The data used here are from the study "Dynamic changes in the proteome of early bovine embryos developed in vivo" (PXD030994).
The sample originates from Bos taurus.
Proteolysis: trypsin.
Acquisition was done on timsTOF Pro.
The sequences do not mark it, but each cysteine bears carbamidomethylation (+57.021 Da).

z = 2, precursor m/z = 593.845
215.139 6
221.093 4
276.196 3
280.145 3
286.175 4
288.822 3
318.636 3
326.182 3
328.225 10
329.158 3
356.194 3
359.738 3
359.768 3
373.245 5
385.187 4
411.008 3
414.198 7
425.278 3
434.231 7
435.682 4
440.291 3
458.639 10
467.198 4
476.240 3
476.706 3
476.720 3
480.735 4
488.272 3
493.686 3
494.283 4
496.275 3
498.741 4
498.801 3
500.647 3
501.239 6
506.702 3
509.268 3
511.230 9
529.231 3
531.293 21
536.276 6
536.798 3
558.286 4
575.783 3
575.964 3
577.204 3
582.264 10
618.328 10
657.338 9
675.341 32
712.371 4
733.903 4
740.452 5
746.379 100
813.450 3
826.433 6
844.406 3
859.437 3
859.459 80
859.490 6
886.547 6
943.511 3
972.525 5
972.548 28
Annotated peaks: b2 = 215.14, b3 = 328.23, int PTW = 385.19, y3 = 434.23, y4 = 531.29, y5 = 618.33, y6-H2O = 657.34, y6 = 675.34, y7 = 746.38, y8 = 859.46, y9 = 972.55
Call: TLLLAGSPTWK - confident, 99%
Modified residues: none
Theoretical neutral mass: 1185.6758 Da
Share of listed intensity explained: 59%
Bond coverage: 7 of 10
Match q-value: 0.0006
Organism: Bos taurus
Precursor neutral mass: 1185.675 Da